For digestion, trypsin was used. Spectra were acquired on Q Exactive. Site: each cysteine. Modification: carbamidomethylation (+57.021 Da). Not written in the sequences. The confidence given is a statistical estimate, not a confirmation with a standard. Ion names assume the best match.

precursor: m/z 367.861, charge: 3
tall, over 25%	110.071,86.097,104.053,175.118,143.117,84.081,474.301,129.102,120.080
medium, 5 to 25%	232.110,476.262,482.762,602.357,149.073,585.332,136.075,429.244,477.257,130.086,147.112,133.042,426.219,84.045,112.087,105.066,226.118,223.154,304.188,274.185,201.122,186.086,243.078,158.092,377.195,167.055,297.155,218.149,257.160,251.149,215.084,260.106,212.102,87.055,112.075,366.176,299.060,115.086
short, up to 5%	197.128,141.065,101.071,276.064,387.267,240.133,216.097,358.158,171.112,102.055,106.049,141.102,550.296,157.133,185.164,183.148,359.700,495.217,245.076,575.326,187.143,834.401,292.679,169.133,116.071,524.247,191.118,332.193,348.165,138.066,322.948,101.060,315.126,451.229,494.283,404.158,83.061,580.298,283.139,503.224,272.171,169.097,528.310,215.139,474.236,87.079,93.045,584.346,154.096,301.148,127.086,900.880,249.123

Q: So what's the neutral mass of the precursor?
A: Result 1100.561 Da; calc: (m/z − 1.00728) × 3.

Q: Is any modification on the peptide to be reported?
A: No modification to report.

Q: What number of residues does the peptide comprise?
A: A total of 8 residues.

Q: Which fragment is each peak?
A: 175.118 -> y1 +R, 494.283 -> y3 +YR, 304.188 -> y4^2 +I, 426.219 -> y6^2 +DE, 482.762 -> y7^2 +L, 251.149 -> b2 +HL, 366.176 -> b3 +D, 495.217 -> b4 +E, 158.092 -> y1-17, 477.257 -> y3-17, 359.700 -> y5-18^2, 834.401 -> y6-17, 348.165 -> b3-18, 223.154 -> a2, 358.158 -> internal LDE, 84.045 -> Imm-E-18, 86.097 -> Imm-L/I, 102.055 -> Imm-E, 110.071 -> Imm-H, 112.087 -> Imm-R-17, 136.075 -> Imm-Y

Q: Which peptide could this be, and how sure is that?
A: HLDEIYRR
Estimated confidence: probable, 90%
Alternatives: none

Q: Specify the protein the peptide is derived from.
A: Adenylosuccinate lyase (purB, A0A0K2G9V1), residues 426 to 433.

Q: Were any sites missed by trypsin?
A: Yes, 1: after R7.